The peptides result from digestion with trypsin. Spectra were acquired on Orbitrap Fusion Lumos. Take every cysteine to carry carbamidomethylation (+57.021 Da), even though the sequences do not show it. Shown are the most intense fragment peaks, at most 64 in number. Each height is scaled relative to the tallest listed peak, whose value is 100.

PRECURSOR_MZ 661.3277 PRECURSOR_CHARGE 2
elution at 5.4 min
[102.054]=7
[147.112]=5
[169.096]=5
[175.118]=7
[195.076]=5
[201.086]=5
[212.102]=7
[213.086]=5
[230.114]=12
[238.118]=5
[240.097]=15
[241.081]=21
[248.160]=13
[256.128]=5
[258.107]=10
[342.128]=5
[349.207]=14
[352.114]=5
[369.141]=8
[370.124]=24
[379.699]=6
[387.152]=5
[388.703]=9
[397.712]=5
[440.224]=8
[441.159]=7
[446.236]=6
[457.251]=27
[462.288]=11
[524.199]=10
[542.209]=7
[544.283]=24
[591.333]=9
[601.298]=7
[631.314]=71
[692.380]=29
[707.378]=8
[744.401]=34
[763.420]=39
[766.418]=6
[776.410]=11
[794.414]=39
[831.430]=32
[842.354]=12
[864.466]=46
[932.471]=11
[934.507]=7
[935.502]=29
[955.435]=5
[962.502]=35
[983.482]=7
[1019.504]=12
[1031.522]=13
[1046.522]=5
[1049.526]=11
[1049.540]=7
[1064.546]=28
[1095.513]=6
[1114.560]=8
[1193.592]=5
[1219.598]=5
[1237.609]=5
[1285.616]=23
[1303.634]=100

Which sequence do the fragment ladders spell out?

The precursor m/z of 661.3277 at charge 2+ translates to a neutral mass of 1320.641 Da.

y series, C-terminal residue first, counted from water plus a proton (19.018):
y1 147.112: +128.094 = K
y2 248.160: +101.048 = T
y3 349.207: +101.047 = T
y4 462.288: +113.081 = L/I
y5 591.333: +129.045 = E
y6 692.380: +101.047 = T
y7 763.420: +71.040 = A
y8 864.466: +101.046 = T
y9 935.502: +71.036 = A
y10 1064.546: +129.044 = E
y11 1193.592: +129.046 = E
From the last y ion to the whole peptide (MH+): 128.06 = Q

The b series is read from the N-terminus and starts from a proton (1.007):
b2 258.107: +257.100 = perhaps A + W, or C(+57.02) + P, or E + Q (order unknown)
b3 387.152: +129.045 = E

Peptide matched to the spectrum: QEEATATELTTK, computed mass 1320.641 Da. These steps cannot tell L from I.

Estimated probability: 99%
Peaks accounted for: 102.054 imm. E; 147.112 y1; 230.114 a2; 240.097 b2-H2O; 241.081 b2-NH3; 248.160 y2; 258.107 b2; 349.207 y3; 369.141 b3-H2O; 370.124 b3-NH3; 387.152 b3; 441.159 b4-NH3; 462.288 y4; 542.209 b5-NH3; 591.333 y5; 692.380 y6; 763.420 y7; 842.354 b8-H2O; 864.466 y8; 935.502 y9; 955.435 b9-H2O; 1046.522 y10-H2O; 1064.546 y10; 1193.592 y11